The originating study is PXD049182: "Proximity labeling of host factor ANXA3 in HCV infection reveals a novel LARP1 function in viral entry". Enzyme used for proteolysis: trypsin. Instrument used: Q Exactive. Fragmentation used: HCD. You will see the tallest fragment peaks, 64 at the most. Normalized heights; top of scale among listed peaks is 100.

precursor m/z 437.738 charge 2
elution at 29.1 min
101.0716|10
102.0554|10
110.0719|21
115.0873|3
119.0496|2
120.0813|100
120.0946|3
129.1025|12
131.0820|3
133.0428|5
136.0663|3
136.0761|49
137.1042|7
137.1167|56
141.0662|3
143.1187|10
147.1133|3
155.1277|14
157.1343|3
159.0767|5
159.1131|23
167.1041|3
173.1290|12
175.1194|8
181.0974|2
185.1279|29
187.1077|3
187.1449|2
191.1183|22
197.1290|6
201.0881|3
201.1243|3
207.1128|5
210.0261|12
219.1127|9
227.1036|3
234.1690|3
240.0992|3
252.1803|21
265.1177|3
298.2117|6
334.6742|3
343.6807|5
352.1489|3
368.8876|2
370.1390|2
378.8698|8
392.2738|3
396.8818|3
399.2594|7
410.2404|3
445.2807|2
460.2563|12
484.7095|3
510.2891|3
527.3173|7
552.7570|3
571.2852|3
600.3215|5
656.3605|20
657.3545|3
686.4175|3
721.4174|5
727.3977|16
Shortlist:
1. FAEQTLR[Label:13C(6)15N(4)] 99%
Calculated mass: 873.4584 Da
Matched intensity: 38%
Cleavages seen: 6 of 6
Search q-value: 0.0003
Source protein: Plectin (PLEC, Q15149)
Observed mass: 873.461 Da
Residues the ladder does not order: none
Peak annotations: 185.1279 -> y1, 298.2117 -> y2, 399.2594 -> y3, 527.3173 -> y4, 656.3605 -> y5, 727.3977 -> y6, 219.1127 -> b2, 510.2891 -> y4-NH3, 191.1183 -> a2, 101.0716 -> Q immonium, 102.0554 -> E immonium, 120.0813 -> F immonium